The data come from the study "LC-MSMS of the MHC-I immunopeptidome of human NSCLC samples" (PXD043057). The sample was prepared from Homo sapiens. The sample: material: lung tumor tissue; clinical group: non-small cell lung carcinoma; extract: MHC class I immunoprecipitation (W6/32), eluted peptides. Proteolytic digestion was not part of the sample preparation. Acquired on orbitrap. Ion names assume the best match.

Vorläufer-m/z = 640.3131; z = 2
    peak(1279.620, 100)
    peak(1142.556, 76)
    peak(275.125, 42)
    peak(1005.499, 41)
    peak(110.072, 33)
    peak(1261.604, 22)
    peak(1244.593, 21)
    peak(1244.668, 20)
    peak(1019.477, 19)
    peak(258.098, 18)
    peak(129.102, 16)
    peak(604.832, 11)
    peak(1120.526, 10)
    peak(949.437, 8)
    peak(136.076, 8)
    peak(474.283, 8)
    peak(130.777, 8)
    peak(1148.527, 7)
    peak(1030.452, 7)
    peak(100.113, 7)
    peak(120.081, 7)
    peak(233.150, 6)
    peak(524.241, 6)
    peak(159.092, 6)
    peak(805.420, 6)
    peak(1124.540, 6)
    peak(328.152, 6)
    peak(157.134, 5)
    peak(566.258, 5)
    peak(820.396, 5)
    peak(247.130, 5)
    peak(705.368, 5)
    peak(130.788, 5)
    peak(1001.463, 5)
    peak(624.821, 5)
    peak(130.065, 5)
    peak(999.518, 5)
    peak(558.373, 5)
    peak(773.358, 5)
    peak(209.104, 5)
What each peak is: y2 at 233.150, y7 at 805.420, y9 at 1005.499, y10 at 1142.556, b2 at 275.125, b9^2 at 524.241, b10 at 1148.527, y10-H2O at 1124.540, b3-H2O at 328.152, b9-NH3 at 1030.452, a2 at 247.130, a10 at 1120.526, prec at 1279.620, int. HA at 209.104, immonium H at 110.072, immonium W at 159.092
Top hit: HHAESKNGWTL, probability 99%
Molecular formula: C56H82N18O17 | Calculated mass: 1278.6105 Da | Explained intensity: 61% | Cleavages seen: 5 of 10 | Source protein: Oxysterol-binding protein 1 (OSBP, P22059) | Position in protein: 529-539 | Species: Homo sapiens | Neutral mass: 1278.612 Da | Residues the ladder does not order: A3-E4, S5-W9